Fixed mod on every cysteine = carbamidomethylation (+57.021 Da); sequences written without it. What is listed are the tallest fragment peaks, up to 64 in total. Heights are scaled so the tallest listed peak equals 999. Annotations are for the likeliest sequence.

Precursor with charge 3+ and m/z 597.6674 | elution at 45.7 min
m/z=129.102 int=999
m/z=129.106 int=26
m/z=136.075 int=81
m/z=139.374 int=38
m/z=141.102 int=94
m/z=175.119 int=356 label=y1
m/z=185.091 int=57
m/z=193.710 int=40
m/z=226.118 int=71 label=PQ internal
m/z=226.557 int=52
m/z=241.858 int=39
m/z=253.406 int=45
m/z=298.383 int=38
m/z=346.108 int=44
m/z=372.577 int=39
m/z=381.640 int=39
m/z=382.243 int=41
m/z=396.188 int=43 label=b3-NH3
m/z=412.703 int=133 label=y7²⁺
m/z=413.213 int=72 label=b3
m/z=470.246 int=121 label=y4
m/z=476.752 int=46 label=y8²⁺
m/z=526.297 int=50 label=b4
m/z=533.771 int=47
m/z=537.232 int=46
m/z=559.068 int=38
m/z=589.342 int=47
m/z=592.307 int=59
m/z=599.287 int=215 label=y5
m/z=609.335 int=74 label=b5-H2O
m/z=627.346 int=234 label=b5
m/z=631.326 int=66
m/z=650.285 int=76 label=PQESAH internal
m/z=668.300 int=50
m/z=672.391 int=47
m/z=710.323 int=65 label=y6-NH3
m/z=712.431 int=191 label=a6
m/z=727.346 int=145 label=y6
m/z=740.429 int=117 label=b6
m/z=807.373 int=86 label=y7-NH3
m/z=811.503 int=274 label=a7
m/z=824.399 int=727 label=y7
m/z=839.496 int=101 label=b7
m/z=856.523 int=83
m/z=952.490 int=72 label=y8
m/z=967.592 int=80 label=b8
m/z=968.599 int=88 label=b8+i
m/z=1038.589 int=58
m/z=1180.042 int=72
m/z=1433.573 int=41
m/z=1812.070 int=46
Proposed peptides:
  (+26)-RTEITIVKPQESAHR [85%]
Mods: an acetaldehyde adduct on the N-terminus
Precursor error: +0.3 ppm
Intensity explained: 59%
Bonds covered: 10 of 14
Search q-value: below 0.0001
Protein's organism: Homo sapiens
Measured neutral mass: 1789.980 Da
Order taken from the database: R1-E3, S12-H14

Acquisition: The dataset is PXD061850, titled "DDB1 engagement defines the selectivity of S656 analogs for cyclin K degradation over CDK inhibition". The sample originates from Homo sapiens. Sample conditions: strain: OCI-AML5; material: cells. The peptides result from digestion with trypsin. Instrument and fragmentation method: Q Exactive HF, HCD.